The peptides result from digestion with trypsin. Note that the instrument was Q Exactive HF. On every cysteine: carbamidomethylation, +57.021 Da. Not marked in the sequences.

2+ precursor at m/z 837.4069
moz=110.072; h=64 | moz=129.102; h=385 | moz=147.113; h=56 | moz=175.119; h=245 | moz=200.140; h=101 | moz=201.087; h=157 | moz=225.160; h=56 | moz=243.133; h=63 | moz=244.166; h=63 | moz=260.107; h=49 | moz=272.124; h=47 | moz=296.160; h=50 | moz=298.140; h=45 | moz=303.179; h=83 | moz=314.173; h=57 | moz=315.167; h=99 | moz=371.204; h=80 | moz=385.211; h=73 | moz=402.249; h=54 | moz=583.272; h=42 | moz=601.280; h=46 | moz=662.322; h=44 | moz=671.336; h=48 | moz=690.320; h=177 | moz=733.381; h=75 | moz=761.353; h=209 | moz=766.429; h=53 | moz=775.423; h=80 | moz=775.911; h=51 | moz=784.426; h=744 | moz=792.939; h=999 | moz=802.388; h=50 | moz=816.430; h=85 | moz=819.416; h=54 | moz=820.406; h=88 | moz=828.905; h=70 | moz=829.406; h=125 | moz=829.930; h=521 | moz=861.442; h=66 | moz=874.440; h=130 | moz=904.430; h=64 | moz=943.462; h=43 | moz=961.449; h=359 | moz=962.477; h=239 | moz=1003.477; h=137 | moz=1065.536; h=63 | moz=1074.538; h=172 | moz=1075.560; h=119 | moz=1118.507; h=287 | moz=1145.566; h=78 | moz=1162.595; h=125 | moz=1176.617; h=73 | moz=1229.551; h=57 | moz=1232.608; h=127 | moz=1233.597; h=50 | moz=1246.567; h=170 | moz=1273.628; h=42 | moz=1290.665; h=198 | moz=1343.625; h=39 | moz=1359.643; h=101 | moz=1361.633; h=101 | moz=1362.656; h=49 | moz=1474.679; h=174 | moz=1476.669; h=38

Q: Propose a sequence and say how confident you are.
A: AKDLQDELAGNSEQR
Certainty: confident, 99%
Lower-ranked matches: nothing close

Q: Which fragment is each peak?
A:
| m/z | ion |
|---|---|
| 175.119 | y1+ |
| 200.140 | b2+ |
| 296.160 | int(ELA-H2O) |
| 298.140 | b3-NH3+ |
| 303.179 | y2+ |
| 314.173 | int(ELA) |
| 315.167 | b3+ |
| 671.336 | b6+ |
| 690.320 | y6+ |
| 761.353 | y7+ |
| 828.905 | p-NH3++ |
| 829.406 | p-NH3++ M+1 |
| 874.440 | y8+ |
| 1003.477 | y9+ |
| 1118.507 | y10+ |
| 1229.551 | y11-NH3+ |
| 1246.567 | y11+ |
| 1359.643 | y12+ |
| 1474.679 | y13+ |

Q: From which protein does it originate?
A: Structural maintenance of chromosomes protein 3 (SMC3, Q9UQE7), residues 309 to 323.

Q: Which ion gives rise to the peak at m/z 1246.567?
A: You are looking at y11+ at m/z 1246.567, which corresponds to the last 11 residues (QDELAGNSEQR), charge 1+.

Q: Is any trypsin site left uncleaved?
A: Uncut after K2; total 1.

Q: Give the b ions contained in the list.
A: b2, b3 and b6.